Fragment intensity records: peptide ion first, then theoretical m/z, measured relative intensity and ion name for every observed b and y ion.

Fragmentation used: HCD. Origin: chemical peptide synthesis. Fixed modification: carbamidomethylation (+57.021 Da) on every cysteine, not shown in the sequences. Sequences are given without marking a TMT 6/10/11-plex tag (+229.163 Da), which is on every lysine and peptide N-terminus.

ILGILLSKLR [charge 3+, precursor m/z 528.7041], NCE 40
175.119	723	y1
288.203	79	y2
323.234	26	y3(2+)
343.254	526	b1
366.750	66	y4(2+)
423.292	79	y5(2+)
456.338	263	b2
479.834	105	y6(2+)
513.360	973	b3
536.376	53	y7(2+)
564.887	263	y8(2+)
621.429	776	y9(2+)
626.444	999	b4
645.461	39	y3
648.955	263	b8(2+)
705.497	237	b9(2+)
732.493	237	y4
739.528	513	b5
845.577	276	y5
852.612	105	b6
939.644	66	b7
958.661	315	y6
1071.745	66	y7
1128.767	263	y8
1241.851	184	y9

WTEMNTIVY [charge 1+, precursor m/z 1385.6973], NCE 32
416.250	320	b1
517.297	250	b2
646.340	589	b3
777.380	370	b4
891.423	649	b5
992.471	999	b6
1105.555	609	b7
1204.623	370	b8

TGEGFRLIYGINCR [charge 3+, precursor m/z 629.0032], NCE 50
175.119	909	y1
331.218	350	b1
335.150	220	y2
388.239	280	b2
439.240	340	b6(2+)
448.226	100	y7(2+)
449.193	160	y3
495.782	110	b7(2+)
517.282	789	b3
552.324	110	b8(2+)
562.277	90	y4
574.303	999	b4
619.298	410	y5
662.367	70	b10(2+)
721.372	290	b5
782.361	410	y6
895.445	220	y7
1008.530	180	y8

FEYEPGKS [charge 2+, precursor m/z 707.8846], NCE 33
377.239	210	b1
463.308	20	y2
506.281	360	b2
520.329	40	y3
617.382	999	y4
655.363	310	b7(2+)
669.345	210	b3
746.425	160	y5
798.387	649	b4
909.488	200	y6
952.461	20	b6
1038.531	140	y7

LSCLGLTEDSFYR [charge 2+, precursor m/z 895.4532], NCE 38
175.119	400	y1
338.182	60	y2
343.254	390	b1
430.286	180	b2
485.251	50	y3
572.283	999	y4
590.317	270	b3
600.798	20	y10(2+)
687.310	140	y5
703.401	150	b4
760.422	290	b5
816.352	30	y6
873.507	200	b6
917.400	60	y7
974.554	80	b7
1030.484	30	y8
1087.505	150	y9
1103.597	50	b8
1200.589	70	y10
1218.624	140	b9
1305.656	50	b10
1360.620	30	y11
1447.652	130	y12
1452.724	10	b11

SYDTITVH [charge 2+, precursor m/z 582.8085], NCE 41
156.077	999	y1
255.145	80	y2
317.202	110	b1
480.266	80	b2
595.292	799	b3
696.340	629	b4
809.424	200	b5
910.472	60	b6
1009.540	50	b7

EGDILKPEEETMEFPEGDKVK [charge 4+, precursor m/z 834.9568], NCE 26
359.213	60	b1
376.276	190	y1
416.805	759	y3(2+)
474.318	40	y4(2+)
475.344	30	y2
502.829	380	y5(2+)
531.261	440	b3
557.847	999	b6(2+)
615.877	290	y7(2+)
644.345	40	b4
670.895	230	b8(2+)
689.411	320	y8(2+)
735.416	190	b9(2+)
741.713	30	y15(3+)
753.932	110	y9(2+)
757.429	70	b5
799.938	160	b10(2+)
819.452	100	y10(2+)
850.461	100	b11(2+)
860.799	70	y16(3+)
869.976	170	y11(2+)
898.494	80	y17(3+)
915.982	100	b12(2+)
934.497	170	y12(2+)
936.189	679	y18(3+)
954.828	80	b19(3+)
974.531	50	y19(3+)
980.503	440	b13(2+)
987.851	130	b20(3+)
993.538	120	y20(3+)
999.019	170	y13(2+)
1054.037	190	b14(2+)
1063.540	50	y14(2+)
1112.066	509	y15(2+)
1114.687	50	b6
1167.085	160	b16(2+)
1230.746	60	y7
1253.109	330	b18(2+)

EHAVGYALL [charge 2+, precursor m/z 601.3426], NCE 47
132.102	40	y1
245.186	60	y2
333.692	130	b4(2+)
359.213	380	b1
362.203	380	b5(2+)
496.272	999	b2
567.309	699	b3
666.377	150	b4
723.399	330	b5
886.462	40	b6

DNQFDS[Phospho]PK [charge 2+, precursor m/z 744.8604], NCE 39
345.197	320	b1
376.276	300	y1
459.240	160	b2
473.328	999	y2
587.299	270	b3
734.367	130	b4
849.394	360	b5

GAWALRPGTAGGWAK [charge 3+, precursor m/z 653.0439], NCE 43
287.192	390	b1
317.200	70	y3(2+)
358.229	490	b2
376.276	999	y1
442.769	100	b6(2+)
447.313	380	y2
544.308	519	b3
570.330	50	b9(2+)
615.345	669	b4
633.392	110	y3
662.870	70	b12(2+)
690.414	140	y4
728.429	230	b5
747.435	200	y5
818.472	100	y6
976.541	50	y8
1073.594	140	y9